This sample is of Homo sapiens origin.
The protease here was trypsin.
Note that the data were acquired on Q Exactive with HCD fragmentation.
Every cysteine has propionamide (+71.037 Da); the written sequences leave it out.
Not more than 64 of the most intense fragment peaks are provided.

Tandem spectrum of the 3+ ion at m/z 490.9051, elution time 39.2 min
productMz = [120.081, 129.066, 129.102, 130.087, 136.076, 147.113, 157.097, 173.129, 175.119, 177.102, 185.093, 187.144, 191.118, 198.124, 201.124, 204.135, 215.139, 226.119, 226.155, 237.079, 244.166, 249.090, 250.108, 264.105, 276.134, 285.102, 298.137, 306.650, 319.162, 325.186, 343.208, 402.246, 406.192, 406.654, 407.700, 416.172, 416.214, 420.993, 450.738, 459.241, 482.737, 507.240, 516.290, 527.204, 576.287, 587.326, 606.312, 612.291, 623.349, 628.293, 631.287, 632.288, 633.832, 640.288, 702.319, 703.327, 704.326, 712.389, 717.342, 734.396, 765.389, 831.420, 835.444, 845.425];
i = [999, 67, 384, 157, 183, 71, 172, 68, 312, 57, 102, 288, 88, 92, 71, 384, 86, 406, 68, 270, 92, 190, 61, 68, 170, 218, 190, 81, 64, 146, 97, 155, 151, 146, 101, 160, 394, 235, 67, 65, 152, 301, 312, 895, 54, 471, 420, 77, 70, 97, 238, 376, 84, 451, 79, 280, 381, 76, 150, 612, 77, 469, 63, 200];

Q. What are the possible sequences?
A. M[Oxidation]HNQIPQVTSDGK
Confidence: 99%

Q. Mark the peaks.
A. 147.113 y(1); 204.135 y(2); 319.162 y(3); 406.192 y(4); 507.240 y(5); 606.312 y(6); 831.420 y(8); 416.214 y(8)^2; 285.102 b(2); 527.204 b(4); 264.105 b(4)^2; 640.288 b(5); 482.737 b(8)^2; 129.102 y(1)-18; 130.087 y(1)-17; 717.342 y(7)-17; 407.700 y(8)-17^2; 576.287 b(5)-64; 612.291 a(5); 325.186 internal PQV; 628.293 internal PQVTSD

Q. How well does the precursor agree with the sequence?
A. The expected m/z is 490.9050, making the error +0.1 ppm.